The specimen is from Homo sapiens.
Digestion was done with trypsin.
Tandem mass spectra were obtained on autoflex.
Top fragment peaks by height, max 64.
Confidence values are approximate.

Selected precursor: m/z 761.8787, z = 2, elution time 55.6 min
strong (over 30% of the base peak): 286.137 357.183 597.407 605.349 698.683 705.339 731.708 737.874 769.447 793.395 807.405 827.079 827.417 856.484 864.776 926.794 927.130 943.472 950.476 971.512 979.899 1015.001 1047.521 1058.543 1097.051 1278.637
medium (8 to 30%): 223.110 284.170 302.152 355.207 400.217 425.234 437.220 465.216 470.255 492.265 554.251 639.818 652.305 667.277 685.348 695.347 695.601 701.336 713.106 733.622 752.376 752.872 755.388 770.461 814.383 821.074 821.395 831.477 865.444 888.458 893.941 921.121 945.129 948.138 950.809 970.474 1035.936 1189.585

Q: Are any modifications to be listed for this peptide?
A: No modifications to list.

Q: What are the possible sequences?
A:
* LMGYSDSGDPVLLR (confidence 99%)

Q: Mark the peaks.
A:
302.152,b3
437.220,a4
465.216,b4
597.407,y5
639.818,y12 2+
667.277,b6
705.339,y13 2+
752.872,precursor-H2O 2+
769.447,y7
856.484,y8
971.512,y9
1058.543,y10
1278.637,y12

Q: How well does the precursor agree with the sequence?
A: Theory gives m/z 761.8821; the error is then -4.5 ppm.

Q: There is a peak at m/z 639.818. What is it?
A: The peak at m/z 639.818 is y12 2+: the last 12 residues (GYSDSGDPVLLR), charge 2+.

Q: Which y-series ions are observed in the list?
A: y5, y7, y8, y9, y10, y12 and y13.